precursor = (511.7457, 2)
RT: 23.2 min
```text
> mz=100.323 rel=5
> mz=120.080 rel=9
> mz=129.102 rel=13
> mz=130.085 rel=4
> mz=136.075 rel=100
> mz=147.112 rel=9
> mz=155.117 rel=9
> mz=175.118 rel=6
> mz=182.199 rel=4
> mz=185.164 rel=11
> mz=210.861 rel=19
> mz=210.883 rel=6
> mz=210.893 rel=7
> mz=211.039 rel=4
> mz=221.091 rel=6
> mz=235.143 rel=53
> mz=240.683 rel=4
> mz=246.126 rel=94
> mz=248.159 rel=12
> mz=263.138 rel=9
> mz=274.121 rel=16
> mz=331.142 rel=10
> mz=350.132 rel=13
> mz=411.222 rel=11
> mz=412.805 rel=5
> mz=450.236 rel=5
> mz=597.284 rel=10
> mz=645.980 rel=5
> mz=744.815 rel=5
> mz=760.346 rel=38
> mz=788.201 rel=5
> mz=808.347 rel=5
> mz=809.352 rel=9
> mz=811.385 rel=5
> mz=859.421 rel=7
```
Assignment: YVYGEYTK, 99%
Modified residues: none
Molecular formula: C49H67N9O15
Calculated mass: 1021.4757 Da
Error: +1.2 ppm
Bonds covered: 6 of 7
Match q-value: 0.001
Precursor neutral mass: 1021.477 Da
Order not fixed by the main ion series: G4-E5
Peak identities:
```text
> mz=100.323 rel=5 annotation=?
> mz=120.080 rel=9 annotation=?
> mz=129.102 rel=13 annotation=y1-H2O
> mz=130.085 rel=4 annotation=y1-NH3
> mz=136.075 rel=100 annotation=immonium Y
> mz=147.112 rel=9 annotation=y1
> mz=155.117 rel=9 annotation=?
> mz=175.118 rel=6 annotation=?
> mz=182.199 rel=4 annotation=?
> mz=185.164 rel=11 annotation=?
> mz=210.861 rel=19 annotation=?
> mz=210.883 rel=6 annotation=?
> mz=210.893 rel=7 annotation=?
> mz=211.039 rel=4 annotation=?
> mz=221.091 rel=6 annotation=YG internal
> mz=235.143 rel=53 annotation=a2
> mz=240.683 rel=4 annotation=?
> mz=246.126 rel=94 annotation=?
> mz=248.159 rel=12 annotation=y2
> mz=263.138 rel=9 annotation=b2
> mz=274.121 rel=16 annotation=?
> mz=331.142 rel=10 annotation=?
> mz=350.132 rel=13 annotation=YGE internal
> mz=411.222 rel=11 annotation=y3
> mz=412.805 rel=5 annotation=?
> mz=450.236 rel=5 annotation=?
> mz=597.284 rel=10 annotation=y5
> mz=645.980 rel=5 annotation=?
> mz=744.815 rel=5 annotation=?
> mz=760.346 rel=38 annotation=y6
> mz=788.201 rel=5 annotation=?
> mz=808.347 rel=5 annotation=?
> mz=809.352 rel=9 annotation=?
> mz=811.385 rel=5 annotation=?
> mz=859.421 rel=7 annotation=y7
```

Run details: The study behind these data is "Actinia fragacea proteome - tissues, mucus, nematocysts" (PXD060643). This one is from Actinia fragacea. The peptides come from proteins digested with trypsin. Measured on Q Exactive HF.